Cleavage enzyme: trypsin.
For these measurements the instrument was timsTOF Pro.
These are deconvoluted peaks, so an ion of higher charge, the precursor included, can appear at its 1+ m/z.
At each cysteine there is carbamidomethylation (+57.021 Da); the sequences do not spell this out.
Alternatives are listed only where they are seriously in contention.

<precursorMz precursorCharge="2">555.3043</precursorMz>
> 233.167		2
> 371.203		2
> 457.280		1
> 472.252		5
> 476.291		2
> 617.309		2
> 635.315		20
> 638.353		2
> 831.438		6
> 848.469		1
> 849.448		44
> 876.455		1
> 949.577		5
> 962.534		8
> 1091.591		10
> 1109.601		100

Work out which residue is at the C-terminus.
Lysine (K)

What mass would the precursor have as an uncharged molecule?
(m/z − 1.00728) × 2 = 1108.594 Da.

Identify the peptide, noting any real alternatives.
FLK(hib)YTHSK (90%)

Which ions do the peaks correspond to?
p	1109.601
y6	849.448
y5	635.315
y7	962.534
y6-H2O	831.438
y4	472.252
a2	233.167
y5-H2O	617.309
b4	638.353
y3	371.203
a6	848.469
b6	876.455
b3-H2O	457.280

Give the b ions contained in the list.
b4 and b6.

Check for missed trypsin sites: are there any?
Missed sites: 0.